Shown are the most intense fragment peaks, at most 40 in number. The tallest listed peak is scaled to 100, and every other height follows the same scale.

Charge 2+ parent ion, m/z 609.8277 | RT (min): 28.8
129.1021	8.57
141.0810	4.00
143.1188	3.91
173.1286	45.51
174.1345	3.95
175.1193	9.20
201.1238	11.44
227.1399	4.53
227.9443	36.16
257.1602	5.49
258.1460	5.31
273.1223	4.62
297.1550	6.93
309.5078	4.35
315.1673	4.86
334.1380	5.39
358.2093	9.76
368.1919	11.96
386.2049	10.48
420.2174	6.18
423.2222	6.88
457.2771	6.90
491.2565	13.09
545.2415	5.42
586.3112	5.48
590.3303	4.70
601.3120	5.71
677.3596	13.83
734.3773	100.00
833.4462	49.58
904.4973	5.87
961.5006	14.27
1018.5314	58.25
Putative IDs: {"SLGGAVGSVASGTR": "99%"}
Formula: C49H87N17O19; Error: +3.6 ppm; Cleavages seen: 10 of 13; Protein: E3 ubiquitin-protein ligase ZNRF2 (Znrf2, A0AAX6NY54); Neutral mass: 1217.641 Da; Order not fixed by the main ion series: S1-L2, S11-T13
Interpreted peaks:
y1: 175.1193
y4: 420.2174
y5: 491.2565
y6: 590.3303
y7: 677.3596
y8: 734.3773
y9: 833.4462
y10: 904.4973
y11: 961.5006
y12: 1018.5314
b2: 201.1238
b3: 258.1460
b4: 315.1673
b5: 386.2049
b4-18: 297.1550
b5-18: 368.1919
a2: 173.1286
a5: 358.2093
precursor-17^2+: 601.3120

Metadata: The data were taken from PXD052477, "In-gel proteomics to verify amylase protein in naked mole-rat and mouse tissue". Organisms in this study: Mus musculus and Heterocephalus glaber. Sample details: extract: in-gel tryptic digest. The protease here was trypsin. Measured on Orbitrap Exploris 480 (HCD).